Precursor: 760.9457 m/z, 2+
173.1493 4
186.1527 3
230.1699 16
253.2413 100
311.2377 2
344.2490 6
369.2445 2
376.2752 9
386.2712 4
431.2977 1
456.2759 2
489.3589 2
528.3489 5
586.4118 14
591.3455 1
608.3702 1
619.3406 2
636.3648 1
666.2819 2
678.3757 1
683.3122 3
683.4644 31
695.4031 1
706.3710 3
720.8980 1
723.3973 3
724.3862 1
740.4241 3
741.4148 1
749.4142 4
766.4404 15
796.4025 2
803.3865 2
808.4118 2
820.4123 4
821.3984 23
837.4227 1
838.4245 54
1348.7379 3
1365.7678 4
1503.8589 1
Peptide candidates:
1. [TMT6plex]-RSYSDPPLK[TMT6plex], probability 99%
Calculated mass: 1519.8764 Da
Mass error: +0.3 ppm
Matched intensity: 50%
Cleavages seen: 7 of 8
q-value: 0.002
Taxon: Homo sapiens
Neutral mass: 1519.877 Da
Order taken from the database: S2-Y3
Assigned peaks: 376.2752 [y1+], 489.3589 [y2+], 586.4118 [y3+], 683.4644 [y4+], 386.2712 [b1+], 636.3648 [b3+], 723.3973 [b4+], 838.4245 [b5+], 456.2759 [b2-NH3+], 619.3406 [b3-NH3+], 706.3710 [b4-NH3+], 820.4123 [b5-H2O+], 821.3984 [b5-NH3+], 608.3702 [a3+], 695.4031 [a4+], 230.1699 [intact tag]

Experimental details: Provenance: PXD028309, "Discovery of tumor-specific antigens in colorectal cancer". The sample comes from Homo sapiens. Experimental condition: material: colon tissue (tumor and matched normal adjacent tissue); clinical group: colorectal cancer patient; extract: MHC class I immunoprecipitation (W6/32); tmt channels: normal adjacent tissue (126) and tumor (127N). For digestion, trypsin was used. Tandem mass spectra were obtained on Orbitrap Exploris 480.